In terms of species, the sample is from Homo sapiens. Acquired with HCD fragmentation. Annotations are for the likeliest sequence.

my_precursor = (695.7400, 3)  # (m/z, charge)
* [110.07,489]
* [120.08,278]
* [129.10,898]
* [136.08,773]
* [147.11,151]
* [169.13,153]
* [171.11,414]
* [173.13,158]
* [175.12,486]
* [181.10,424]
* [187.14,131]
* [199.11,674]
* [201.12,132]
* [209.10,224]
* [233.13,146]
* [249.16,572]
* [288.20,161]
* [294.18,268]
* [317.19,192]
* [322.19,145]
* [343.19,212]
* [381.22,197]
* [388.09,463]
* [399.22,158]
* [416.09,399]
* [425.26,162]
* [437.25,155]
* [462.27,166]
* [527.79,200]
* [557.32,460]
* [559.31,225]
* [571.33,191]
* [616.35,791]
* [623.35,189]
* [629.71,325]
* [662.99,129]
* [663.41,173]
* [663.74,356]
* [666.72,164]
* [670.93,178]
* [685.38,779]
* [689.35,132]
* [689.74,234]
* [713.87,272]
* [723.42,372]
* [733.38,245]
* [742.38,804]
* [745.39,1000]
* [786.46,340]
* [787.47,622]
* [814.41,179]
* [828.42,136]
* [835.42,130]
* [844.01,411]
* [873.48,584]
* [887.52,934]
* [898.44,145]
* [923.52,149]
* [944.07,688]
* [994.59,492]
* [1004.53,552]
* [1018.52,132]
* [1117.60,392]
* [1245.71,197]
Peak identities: 745.39: y7; 887.52: y16(2+); 616.35: y6; 944.07: y17(2+); 199.11: b2; 787.47: y14(2+); 873.48: y8; 1004.53: y9; 994.59: y18(2+); 175.12: y1; 181.10: b2-H2O; 171.11: a2; 844.01: y15(2+); 1117.60: y10; 723.42: y13(2+); 629.71: y17(3+); 294.18: b3-H2O; 689.74: parent-H2O(3+); 381.22: b4-H2O; 1245.71: y11; 317.19: y3; 623.35: y11(2+); 173.13: internal IS-CO; 399.22: b4; 437.25: y8(2+); 201.12: internal IS
What it could be:
  PTISLKTVKLMKEGLEAAR [good]
Elemental formula: C92H165N25O27S
Monoisotopic mass: 2084.2027 Da
Share of listed intensity explained: 50%
Protein match: Betaine--homocysteine S-methyltransferase 1 (BHMT, Q93088)
Location: 221-239
Protein's organism: Homo sapiens
Order not shown by the fragments: T7-V8, G14-E16